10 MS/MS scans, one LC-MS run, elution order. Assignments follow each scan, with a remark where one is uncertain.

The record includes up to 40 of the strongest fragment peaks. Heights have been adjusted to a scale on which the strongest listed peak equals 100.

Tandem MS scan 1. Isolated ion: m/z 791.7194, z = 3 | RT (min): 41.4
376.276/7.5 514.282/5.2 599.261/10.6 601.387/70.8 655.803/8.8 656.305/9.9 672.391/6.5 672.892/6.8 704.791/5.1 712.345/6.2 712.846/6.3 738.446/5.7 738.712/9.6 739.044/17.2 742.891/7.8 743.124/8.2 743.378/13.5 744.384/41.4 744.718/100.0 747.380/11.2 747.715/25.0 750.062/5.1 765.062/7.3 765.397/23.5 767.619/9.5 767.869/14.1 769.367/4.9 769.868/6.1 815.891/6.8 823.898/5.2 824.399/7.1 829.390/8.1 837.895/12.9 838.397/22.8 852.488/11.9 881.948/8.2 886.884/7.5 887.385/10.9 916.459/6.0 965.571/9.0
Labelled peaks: y1 = 376.276 | y3 = 601.387 | y4 = 738.446 | y5 = 852.488 | y6 = 965.571 | y9^2 = 672.391 | b9^2 = 704.791 | b12^2 = 886.884 | b3-H3PO4 = 514.282 | b8-H3PO4^2 = 599.261 | b9-H3PO4^2 = 655.803 | b10-H3PO4^2 = 712.345 | b11-H3PO4^2 = 769.367 | b12-H3PO4^2 = 837.895 | b9-H3PO4^2 iso1 = 656.305 | y9^2 iso1 = 672.892 | b10-H3PO4^2 iso1 = 712.846 | b11-H3PO4^2 iso1 = 769.868 | b12-H3PO4^2 iso1 = 838.397 | b12^2 iso1 = 887.385
Candidates, best first: {"[TMT6plex]-NTS[Phospho]C[Carbamidomethyl]EEHQIINHPQK[TMT6plex]": "moderate", "[TMT6plex]-NT[Phospho]SC[Carbamidomethyl]EEHQIINHPQK[TMT6plex]": "very low"}
Too few site-determining ions to place the modification firmly.

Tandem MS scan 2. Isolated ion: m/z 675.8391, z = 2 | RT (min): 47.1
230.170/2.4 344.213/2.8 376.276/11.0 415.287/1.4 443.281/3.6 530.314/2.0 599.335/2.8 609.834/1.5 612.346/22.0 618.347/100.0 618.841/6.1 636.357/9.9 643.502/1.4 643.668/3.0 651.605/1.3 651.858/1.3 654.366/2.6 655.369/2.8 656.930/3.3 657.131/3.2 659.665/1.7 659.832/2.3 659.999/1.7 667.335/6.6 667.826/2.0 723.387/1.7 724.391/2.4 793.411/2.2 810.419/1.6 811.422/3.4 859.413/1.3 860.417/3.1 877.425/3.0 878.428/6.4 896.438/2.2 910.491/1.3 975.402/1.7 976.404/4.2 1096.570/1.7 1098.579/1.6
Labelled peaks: y1 = 376.276 | y3 = 654.366 | b1 = 344.213 | b2 = 443.281 | b3 = 530.314 | b6 = 975.402 | y3-H2O = 636.357 | y4-H3PO4 = 723.387 | y5-H3PO4 = 810.419 | b4-H3PO4 = 599.335 | b6-H3PO4 = 877.425 | a2 = 415.287 | cleaved tag = 230.170
Candidates, best first: {"[TMT6plex]-NVSS[Phospho]YDK[TMT6plex]": "very high"}
Mass error: +0.2 ppm | Backbone bonds with an ion: 5 of 6 | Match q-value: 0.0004 | Residues the ladder does not order: Y5-D6

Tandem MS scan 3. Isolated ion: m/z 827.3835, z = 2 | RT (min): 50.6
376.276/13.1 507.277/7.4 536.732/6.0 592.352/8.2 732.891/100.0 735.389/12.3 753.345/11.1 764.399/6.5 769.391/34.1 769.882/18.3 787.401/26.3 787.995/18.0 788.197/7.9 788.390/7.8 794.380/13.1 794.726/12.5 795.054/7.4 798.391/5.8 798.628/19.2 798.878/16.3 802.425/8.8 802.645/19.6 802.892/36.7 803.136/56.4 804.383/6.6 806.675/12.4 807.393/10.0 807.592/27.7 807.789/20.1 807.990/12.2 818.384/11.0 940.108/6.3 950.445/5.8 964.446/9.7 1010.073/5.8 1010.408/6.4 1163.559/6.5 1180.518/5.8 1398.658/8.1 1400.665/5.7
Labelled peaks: y1 = 376.276 | y3 = 592.352 | b2 = 507.277 | b4 = 735.389 | y6-H3PO4 = 950.445 | y8-H3PO4 = 1163.559 | b6-H3PO4 = 964.446 | b8-H3PO4 = 1180.518 | parent-H2O^2 = 818.384
Candidates, best first: {"[TMT6plex]-YNVEC[Carbamidomethyl]S[Phospho]SEK[TMT6plex]": "high"}
Mass error: +0.1 ppm | Backbone bonds with an ion: 4 of 8 | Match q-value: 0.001 | Residues the ladder does not order: Y1-N2, V3-E4, C5-S6, S7-E8

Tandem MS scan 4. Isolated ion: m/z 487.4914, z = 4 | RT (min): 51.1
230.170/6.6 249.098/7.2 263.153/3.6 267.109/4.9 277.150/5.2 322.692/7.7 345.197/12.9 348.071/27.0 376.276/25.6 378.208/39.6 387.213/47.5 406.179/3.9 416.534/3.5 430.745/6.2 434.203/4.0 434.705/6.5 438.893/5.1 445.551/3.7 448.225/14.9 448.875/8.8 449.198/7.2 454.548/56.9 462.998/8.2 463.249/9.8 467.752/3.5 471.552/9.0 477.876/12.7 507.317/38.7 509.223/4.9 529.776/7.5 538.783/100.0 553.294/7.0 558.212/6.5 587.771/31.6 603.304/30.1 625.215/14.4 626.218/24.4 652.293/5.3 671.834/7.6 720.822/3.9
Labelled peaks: y1 = 376.276 | y2 = 507.317 | y3^2 = 322.692 | y4^2 = 387.213 | b7^2 = 587.771 | b8^2 = 652.293 | b9^2 = 720.822 | y4-H2O^2 = 378.208 | b5-H3PO4^2 = 430.745 | b7-H3PO4^2 = 538.783 | b8-H3PO4^2 = 603.304 | b9-H3PO4^2 = 671.834 | parent-H3PO4^4 = 462.998 | int EH-H2O = 249.098 | int EH = 267.109 | cleaved tag = 230.170 | parent-H3PO4^4 iso1 = 463.249
Candidates, best first: {"[TMT6plex]-REYIS[Phospho]TDEHMK[TMT6plex]": "high"}
Mass error: -0.5 ppm | Backbone bonds with an ion: 4 of 10 | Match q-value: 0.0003 | Residues the ladder does not order: R1-D7

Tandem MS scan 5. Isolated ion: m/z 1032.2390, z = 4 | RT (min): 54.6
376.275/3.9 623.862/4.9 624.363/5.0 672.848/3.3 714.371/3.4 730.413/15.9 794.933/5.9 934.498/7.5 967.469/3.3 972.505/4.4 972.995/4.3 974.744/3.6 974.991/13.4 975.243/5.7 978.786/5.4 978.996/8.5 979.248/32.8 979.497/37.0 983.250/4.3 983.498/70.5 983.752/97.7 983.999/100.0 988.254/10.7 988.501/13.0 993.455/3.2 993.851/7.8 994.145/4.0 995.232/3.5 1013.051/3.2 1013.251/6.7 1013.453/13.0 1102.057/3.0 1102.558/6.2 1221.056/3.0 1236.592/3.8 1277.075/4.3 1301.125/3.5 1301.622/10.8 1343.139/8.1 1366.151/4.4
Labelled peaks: y1 = 376.275 | y7^2 = 672.848 | b9^2 = 730.413 | b10^2 = 794.933 | b19^2 = 1301.125 | y7-H3PO4^2 = 623.862 | y8-H3PO4^2 = 714.371 | y7-H3PO4^2 iso1 = 624.363
Candidates, best first: {"[TMT6plex]-TTELANK[TMT6plex]QDEPQEENGNEDT[Phospho]SK[TMT6plex]S[Phospho]NENK[TMT6plex]": "very low", "[TMT6plex]-TTELANK[TMT6plex]QDEPQEENGNEDT[Phospho]S[Phospho]K[TMT6plex]SNENK[TMT6plex]": "very low"}
Too few site-determining ions to place the modification firmly.

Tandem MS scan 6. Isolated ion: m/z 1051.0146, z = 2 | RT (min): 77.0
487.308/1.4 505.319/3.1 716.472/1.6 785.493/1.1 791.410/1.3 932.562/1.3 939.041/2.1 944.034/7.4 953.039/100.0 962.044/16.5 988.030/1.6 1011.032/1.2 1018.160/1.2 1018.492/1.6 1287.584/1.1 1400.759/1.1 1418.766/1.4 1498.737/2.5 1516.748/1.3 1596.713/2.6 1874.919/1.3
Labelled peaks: y2 = 505.319 | y5 = 791.410 | b2 = 716.472 | b9 = 1596.713 | y2-H2O = 487.308 | y9-H3PO4 = 1287.584 | b3-H3PO4 = 785.493 | b4-H3PO4 = 932.562 | b9-H3PO4 = 1498.737
Candidates, best first: {"[TMT6plex]-EK[TMT6plex]S[Phospho]FS[Phospho]INGDEK[TMT6plex]": "high"}
Mass error: -0.2 ppm | Backbone bonds with an ion: 3 of 10 | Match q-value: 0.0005 | Residues the ladder does not order: E1-K2, S3-I6, N7-D9, E10-K11

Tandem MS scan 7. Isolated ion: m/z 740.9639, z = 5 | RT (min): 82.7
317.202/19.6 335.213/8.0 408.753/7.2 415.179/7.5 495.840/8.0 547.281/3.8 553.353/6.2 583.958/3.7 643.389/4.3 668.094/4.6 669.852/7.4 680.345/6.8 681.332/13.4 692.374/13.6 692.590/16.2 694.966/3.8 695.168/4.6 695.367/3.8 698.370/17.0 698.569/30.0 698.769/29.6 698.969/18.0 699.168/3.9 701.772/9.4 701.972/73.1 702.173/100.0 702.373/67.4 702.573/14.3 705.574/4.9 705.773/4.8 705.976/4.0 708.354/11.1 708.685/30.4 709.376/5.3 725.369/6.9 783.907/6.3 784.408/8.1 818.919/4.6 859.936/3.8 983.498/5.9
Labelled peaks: y5^2 = 495.840 | y6^2 = 553.353 | b3^2 = 408.753 | b7^2 = 669.852 | b9^2 = 783.907 | b9^2 iso1 = 784.408
Candidates, best first: {"[TMT6plex]-NK[TMT6plex]DETYEIDS[Phospho]TVENDS[Phospho]HDGSLK[TMT6plex]K[TMT6plex]": "very low", "[TMT6plex]-NK[TMT6plex]DETYEIDST[Phospho]VENDS[Phospho]HDGSLK[TMT6plex]K[TMT6plex]": "very low", "[TMT6plex]-NK[TMT6plex]DETYEIDS[Phospho]T[Phospho]VENDSHDGSLK[TMT6plex]K[TMT6plex]": "very low"}
Too few site-determining ions to place the modification firmly.

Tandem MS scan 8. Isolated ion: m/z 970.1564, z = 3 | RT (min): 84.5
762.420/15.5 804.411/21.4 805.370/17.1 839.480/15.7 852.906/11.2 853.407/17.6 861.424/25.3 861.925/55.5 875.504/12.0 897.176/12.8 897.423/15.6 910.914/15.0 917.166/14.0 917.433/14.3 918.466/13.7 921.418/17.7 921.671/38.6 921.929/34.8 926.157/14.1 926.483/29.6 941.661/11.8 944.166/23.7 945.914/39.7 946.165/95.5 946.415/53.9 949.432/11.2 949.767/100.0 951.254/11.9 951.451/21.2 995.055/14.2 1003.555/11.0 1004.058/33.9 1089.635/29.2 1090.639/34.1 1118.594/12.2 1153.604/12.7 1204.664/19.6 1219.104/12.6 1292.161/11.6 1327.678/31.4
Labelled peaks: y4 = 762.420 | y5 = 875.504 | y7 = 1089.635 | y8 = 1204.664 | y13^2 = 1003.555 | b10^2 = 852.906 | b5-H3PO4 = 805.370 | b11-H3PO4^2 = 861.424 | b10^2 iso1 = 853.407 | y7 iso1 = 1090.639
Candidates, best first: {"[TMT6plex]-NYS[Phospho]NDISEK[TMT6plex]DDLTIQEEK[TMT6plex]": "high"}
Mass error: +3.9 ppm | Backbone bonds with an ion: 5 of 17 | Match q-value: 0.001 | Residues the ladder does not order: N1-D5, I6-D10, L12-T13, Q15-K18

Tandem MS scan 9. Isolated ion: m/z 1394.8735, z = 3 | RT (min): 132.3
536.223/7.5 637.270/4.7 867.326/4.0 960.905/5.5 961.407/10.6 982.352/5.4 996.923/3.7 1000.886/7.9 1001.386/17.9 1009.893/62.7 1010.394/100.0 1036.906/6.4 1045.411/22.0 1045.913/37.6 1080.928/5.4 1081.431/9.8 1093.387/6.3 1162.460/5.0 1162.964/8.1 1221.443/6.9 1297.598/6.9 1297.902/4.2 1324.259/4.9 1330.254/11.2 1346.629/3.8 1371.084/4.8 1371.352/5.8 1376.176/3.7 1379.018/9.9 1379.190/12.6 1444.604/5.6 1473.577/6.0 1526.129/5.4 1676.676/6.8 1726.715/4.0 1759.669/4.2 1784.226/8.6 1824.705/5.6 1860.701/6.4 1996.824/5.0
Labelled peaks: y4 = 536.223 | y5 = 637.270 | y7 = 867.326 | y8 = 982.352 | y16^2 = 1009.893 | y17^2 = 1045.411 | y18^2 = 1080.928 | y19^2 = 1162.460 | y9-NH3 = 1093.387 | y10-NH3 = 1221.443 | y16-H3PO4^2 = 960.905 | y16-H2O^2 = 1000.886 | y16-NH3^2 = 1001.386 | y17-NH3^2 = 1036.906 | y16-H3PO4^2 iso1 = 961.407 | y16^2 iso1 = 1010.394 | y17^2 iso1 = 1045.913 | y18^2 iso1 = 1081.431 | y19^2 iso1 = 1162.964
Candidates, best first: {"[Acetyl]-GS[Phospho]YGMDVDDAYLHQGQYAAPYDNQYQQDDDTPS[Phospho]PR": "low"}

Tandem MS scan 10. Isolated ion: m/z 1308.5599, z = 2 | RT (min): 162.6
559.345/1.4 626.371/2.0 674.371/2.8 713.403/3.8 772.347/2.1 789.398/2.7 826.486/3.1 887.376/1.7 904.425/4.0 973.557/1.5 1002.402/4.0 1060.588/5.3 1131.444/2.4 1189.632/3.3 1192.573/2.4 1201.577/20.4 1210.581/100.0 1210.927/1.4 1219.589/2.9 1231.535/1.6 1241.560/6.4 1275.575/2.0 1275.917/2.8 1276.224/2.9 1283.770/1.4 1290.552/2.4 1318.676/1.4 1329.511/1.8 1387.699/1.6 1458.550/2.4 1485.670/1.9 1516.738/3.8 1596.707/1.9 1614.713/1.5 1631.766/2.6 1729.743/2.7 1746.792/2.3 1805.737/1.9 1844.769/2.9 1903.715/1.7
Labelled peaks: y3 = 626.371 | y4 = 713.403 | y5 = 826.486 | y6 = 973.557 | y7 = 1060.588 | y8 = 1189.632 | y9 = 1318.676 | y10 = 1485.670 | y11 = 1614.713 | y12 = 1729.743 | y13 = 1844.769 | b4 = 772.347 | b5 = 887.376 | b6 = 1002.402 | b7 = 1131.444 | b13 = 1903.715 | y10-H3PO4 = 1387.699 | y11-H3PO4 = 1516.738 | y11-H2O = 1596.707 | y12-H3PO4 = 1631.766 | y13-H3PO4 = 1746.792 | b3-H3PO4 = 559.345 | b4-H3PO4 = 674.371 | b5-H3PO4 = 789.398 | b6-H3PO4 = 904.425 | b9-H3PO4 = 1329.511 | b10-H3PO4 = 1458.550 | b13-H3PO4 = 1805.737
Candidates, best first: {"[TMT6plex]-IFS[Phospho]DDDES[Phospho]EESFLSSYK[TMT6plex]": "very high"}
Mass error: +1.6 ppm | Backbone bonds with an ion: 11 of 16 | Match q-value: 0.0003 | Residues the ladder does not order: I1-D4, S15-K17

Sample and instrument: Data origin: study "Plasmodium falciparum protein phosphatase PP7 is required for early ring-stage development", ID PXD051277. Sample: Plasmodium falciparum 3D7. Sample details: strain: 3D7 DiCre PP7-HA:loxP; material: schizonts (saponin-lysed parasite pellet); medium: RPMI 1640 with Albumax II in human erythrocytes; extract: SMOAC phosphopeptide enrichment, basic reversed-phase fractionation; tmt channels: vehicle (DMSO) vs rapamycin-induced PP7 disruption, 5 each; fraction: fraction 4. Digestion enzyme: trypsin. How were the spectra acquired? On Orbitrap Eclipse, using CID.